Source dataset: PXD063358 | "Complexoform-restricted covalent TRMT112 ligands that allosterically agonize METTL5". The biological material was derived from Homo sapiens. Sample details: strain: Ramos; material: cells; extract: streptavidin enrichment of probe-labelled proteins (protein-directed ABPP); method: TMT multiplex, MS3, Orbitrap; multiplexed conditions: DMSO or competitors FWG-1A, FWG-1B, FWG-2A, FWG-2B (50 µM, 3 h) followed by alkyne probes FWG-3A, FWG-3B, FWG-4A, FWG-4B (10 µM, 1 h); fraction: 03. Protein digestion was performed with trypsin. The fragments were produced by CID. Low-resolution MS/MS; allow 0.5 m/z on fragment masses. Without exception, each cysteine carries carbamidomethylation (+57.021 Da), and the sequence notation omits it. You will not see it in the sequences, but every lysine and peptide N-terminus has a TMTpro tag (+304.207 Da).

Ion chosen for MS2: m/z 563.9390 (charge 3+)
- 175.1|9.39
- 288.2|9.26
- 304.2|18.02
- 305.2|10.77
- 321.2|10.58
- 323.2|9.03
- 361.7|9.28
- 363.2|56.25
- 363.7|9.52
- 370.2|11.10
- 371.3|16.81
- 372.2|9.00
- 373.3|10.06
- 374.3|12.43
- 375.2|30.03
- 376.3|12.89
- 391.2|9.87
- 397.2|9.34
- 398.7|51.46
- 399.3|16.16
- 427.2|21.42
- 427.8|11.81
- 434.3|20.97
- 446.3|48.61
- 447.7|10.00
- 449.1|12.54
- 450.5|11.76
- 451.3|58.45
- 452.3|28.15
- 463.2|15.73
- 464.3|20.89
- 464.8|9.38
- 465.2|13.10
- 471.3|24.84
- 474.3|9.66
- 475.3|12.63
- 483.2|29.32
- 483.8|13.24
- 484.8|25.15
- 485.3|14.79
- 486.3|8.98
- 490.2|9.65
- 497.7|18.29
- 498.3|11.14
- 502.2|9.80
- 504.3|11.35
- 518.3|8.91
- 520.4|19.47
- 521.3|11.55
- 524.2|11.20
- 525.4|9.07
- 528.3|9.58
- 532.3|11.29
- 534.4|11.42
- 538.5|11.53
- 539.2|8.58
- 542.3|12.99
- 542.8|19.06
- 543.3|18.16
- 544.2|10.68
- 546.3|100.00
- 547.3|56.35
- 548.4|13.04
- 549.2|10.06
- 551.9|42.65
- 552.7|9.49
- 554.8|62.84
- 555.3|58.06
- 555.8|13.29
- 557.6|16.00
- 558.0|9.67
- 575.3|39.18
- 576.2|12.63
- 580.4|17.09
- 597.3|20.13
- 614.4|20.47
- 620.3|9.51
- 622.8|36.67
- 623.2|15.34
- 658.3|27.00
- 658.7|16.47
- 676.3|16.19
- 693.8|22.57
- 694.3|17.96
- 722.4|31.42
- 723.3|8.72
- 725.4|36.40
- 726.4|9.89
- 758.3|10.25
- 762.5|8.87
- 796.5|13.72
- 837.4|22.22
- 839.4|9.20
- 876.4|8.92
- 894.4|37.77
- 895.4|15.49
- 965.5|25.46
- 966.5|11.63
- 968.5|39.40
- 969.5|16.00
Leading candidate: EYQAGDFEAAER
Conf.: secure
Also possible: none
PTMs: only the fixed ones
Formula: C67[13C]7H109N17[15N]2O26
Precursor mass error: -0.9 ppm
Backbone bonds with an ion: 11 of 11
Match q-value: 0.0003
Source protein: UDP-N-acetylglucosamine--peptide N-acetylglucosaminyltransferase 110 kDa subunit (OGT, O15294)
Residues: 31-42
Observed mass: 1688.795 Da
Order not shown by the fragments: none
Matched peaks: 175.1: y1 | 304.2: y2 | 361.7: y6 2+ | 375.2: y3 | 434.3: b1 | 446.3: y4 | 447.7: y8 2+ | 483.2: y9 2+ | 484.8: b6 2+ | 575.3: y5 | 576.2: y5 iso1 | 597.3: b2 | 622.8: b8 2+ | 722.4: y6 | 723.3: y6 iso1 | 725.4: b3 | 726.4: b3 iso1 | 758.3: b11 2+ | 796.5: b4 | 837.4: y7 | 894.4: y8 | 895.4: y8 iso1 | 965.5: y9 | 966.5: y9 iso1 | 968.5: b6 | 969.5: b6 iso1